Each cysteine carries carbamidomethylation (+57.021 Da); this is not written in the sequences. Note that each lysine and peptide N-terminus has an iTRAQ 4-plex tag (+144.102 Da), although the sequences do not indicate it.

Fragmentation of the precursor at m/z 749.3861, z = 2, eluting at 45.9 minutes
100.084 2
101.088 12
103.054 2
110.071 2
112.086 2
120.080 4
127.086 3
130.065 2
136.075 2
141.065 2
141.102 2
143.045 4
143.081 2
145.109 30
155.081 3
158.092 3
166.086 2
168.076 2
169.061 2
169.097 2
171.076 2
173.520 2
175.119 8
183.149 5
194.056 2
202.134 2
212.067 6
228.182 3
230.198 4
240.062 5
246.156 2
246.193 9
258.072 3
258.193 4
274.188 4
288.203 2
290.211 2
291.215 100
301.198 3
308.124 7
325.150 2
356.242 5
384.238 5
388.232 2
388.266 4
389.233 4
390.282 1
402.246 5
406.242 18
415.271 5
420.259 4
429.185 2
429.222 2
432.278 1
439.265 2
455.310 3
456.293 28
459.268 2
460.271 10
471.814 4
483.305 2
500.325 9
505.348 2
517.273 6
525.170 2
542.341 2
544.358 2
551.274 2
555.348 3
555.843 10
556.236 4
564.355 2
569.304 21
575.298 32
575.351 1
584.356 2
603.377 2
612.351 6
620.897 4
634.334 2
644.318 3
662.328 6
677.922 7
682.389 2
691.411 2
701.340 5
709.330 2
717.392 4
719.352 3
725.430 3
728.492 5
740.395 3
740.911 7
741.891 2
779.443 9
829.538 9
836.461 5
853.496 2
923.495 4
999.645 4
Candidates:
1. IMADSGPIYDK (90%)
Modifications: only the fixed ones
Molecular formula: C61[13C]6H108N14[15N]2O20S
Explained intensity: 49%
Protein match: Thrombospondin-1 (THBS1, P07996)
Organism: Homo sapiens
Measured neutral mass: 1496.758 Da
Residues the ladder does not order: none
Assignments:
- y(1), 291.215
- y(2), 406.242
- y(3), 569.304
- y(4), 682.389
- y(5), 779.443
- y(6), 836.461
- y(7), 923.495
- b(1), 258.193
- b(2), 389.233
- b(3), 460.271
- b(4), 575.298
- b(5), 662.328
- b(6), 719.352
- y(1)-NH3, 274.188
- y(2)-H2O, 388.232
- b(5)-H2O, 644.318
- b(6)-H2O, 701.340
- a(1), 230.198
- a(3), 432.278
- a(5), 634.334
- precursor-H2O++, 740.395
- int. GP-CO, 127.086
- int. GP, 155.081
- Y immonium, 136.075
- cleaved tag, 145.109

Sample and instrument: The sample comes from Homo sapiens. Pooled tissue disrupted in liquid nitrogen, lysed in 0.5% SDS/100 mM TEAB, BCA assay; serum pooled and depleted with MARS-14 column; iTRAQ labelling; LC-MS/MS on LTQ Orbitrap. Conditions of this sample: material: brain vessel tissue; groups in itraq mix: control and three intracranial aneurysm subgroups (pooled). The digesting enzyme was trypsin. Fragmentation: HCD; instrument: LTQ Orbitrap.